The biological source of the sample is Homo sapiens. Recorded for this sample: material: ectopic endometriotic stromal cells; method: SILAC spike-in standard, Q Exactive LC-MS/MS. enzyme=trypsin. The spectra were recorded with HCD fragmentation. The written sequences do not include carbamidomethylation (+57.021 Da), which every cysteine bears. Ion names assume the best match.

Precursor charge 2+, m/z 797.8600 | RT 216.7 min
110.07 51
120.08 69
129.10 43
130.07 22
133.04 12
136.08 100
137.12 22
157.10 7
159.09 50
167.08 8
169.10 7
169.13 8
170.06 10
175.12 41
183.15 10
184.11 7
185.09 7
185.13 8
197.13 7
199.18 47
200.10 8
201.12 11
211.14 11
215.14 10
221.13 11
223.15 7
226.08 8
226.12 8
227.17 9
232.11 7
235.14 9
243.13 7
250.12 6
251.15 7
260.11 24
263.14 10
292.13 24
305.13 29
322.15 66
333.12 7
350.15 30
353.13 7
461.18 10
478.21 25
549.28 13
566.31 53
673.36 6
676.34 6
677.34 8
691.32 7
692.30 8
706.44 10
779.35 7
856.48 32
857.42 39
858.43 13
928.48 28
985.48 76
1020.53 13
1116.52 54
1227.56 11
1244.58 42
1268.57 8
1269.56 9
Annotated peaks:
  175.12 y1
  566.31 y4
  857.42 y6
  928.48 y7
  985.48 y8
  1116.52 y9
  1244.58 y10
  350.15 b2
  478.21 b3
  549.28 y4-NH3
  677.34 y5-NH3
  1227.56 y10-NH3
  461.18 b3-NH3
  322.15 a2
  226.12 int(QP)
  232.11 int(QM-CO)
  260.11 int(QM)
  292.13 int(YQ)
  120.08 F immonium
  136.08 Y immonium
  159.09 W immonium
Proposed peptides: {"WYQMGAYQPFFR picked at isotope +1": "high"}
Mods: none
Intensity explained: 59%
Bonds covered: 7 of 11